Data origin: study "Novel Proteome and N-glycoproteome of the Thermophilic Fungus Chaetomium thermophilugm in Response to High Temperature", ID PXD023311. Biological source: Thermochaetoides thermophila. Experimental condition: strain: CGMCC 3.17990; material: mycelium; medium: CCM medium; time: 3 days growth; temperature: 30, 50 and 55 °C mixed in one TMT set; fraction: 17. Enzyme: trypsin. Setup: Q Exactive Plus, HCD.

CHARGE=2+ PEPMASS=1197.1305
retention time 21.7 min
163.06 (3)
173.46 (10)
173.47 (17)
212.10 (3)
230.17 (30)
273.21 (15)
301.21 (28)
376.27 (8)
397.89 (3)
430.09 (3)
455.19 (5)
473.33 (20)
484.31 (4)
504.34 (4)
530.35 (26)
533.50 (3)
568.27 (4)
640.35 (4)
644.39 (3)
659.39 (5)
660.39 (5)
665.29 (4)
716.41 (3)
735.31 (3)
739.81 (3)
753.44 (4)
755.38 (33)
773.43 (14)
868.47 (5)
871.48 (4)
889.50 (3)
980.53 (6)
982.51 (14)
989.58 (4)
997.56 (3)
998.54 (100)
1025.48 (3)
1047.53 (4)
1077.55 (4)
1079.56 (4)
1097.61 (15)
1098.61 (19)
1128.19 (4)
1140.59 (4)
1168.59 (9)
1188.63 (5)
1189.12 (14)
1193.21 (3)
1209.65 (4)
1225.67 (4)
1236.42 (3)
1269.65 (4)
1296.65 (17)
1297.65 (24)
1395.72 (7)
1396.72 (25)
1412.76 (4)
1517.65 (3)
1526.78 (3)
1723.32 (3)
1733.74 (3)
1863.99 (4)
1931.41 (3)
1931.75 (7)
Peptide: (tmt)-APNQDINWQVPQGGEGPK(tmt), confident, 99%
PTMs: a TMT 6/10/11-plex tag on the N-terminus and a TMT 6/10/11-plex tag on K18; Calculated mass: 2392.2541 Da; Matched intensity: 69%; Backbone bonds with an ion: 14 of 17; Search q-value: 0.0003; Observed mass: 2392.246 Da
Fragment assignments: int(PN) = 212.10, whole tag = 230.17, a1 = 273.21, b1 = 301.21, y1 = 376.27, int(PNQD) = 455.19, y2 = 473.33, a3 = 484.31, y3 = 530.35, int(PNQDI) = 568.27, b4 = 640.35, y4 = 659.39, y5 = 716.41, b5 = 755.38, y6 = 773.43, b6 = 868.47, y8-H2O = 980.53, b7 = 982.51, y8 = 998.54, y9 = 1097.61, y9 13C = 1098.61, a8 = 1140.59, b8 = 1168.59, y10 = 1225.67, b9 = 1296.65, b9 13C = 1297.65, b10 = 1395.72